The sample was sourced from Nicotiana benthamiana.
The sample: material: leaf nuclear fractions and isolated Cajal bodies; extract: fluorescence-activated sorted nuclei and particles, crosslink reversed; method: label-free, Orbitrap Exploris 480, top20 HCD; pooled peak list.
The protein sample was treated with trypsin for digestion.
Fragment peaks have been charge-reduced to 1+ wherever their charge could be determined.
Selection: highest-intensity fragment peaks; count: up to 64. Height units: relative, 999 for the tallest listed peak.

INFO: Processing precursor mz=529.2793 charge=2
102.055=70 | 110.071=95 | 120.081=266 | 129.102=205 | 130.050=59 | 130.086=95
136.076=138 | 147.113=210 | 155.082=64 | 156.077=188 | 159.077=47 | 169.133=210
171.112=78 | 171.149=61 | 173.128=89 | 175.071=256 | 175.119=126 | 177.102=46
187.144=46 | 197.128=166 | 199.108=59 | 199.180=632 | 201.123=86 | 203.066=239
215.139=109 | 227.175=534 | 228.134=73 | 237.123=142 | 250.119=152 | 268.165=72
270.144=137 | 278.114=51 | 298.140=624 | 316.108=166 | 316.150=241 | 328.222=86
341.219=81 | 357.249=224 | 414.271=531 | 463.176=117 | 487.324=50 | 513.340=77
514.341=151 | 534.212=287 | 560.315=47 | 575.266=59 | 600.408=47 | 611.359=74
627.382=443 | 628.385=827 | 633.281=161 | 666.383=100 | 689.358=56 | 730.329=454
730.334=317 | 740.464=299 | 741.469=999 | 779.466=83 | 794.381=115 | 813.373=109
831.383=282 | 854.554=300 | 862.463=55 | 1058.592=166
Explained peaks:
* 110.071 = immonium H
* 120.081 = immonium F
* 156.077 = y1
* 199.180 = a2
* 227.175 = b2
* 268.165 = internal-PVA
* 316.108 = y2
* 328.222 = b3
* 463.176 = y3
* 534.212 = y4
* 575.266 = internal-PVAFC[Carbamidomethyl]
* 633.281 = y5
* 730.334 = y6
* 813.373 = y7-H2O
* 831.383 = y7
Putative peptide: LLTPVAFC[Carbamidomethyl]H 99%
Modified residues: carbamidomethylation on C8 | Elemental formula: C49H76N12O12S | Precursor error: +1.3 ppm | Intensity explained: 27% | Cleavages seen: 7 of 8 | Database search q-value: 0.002 | Specificity: one end was not made by the enzyme | Residues the ladder does not order: none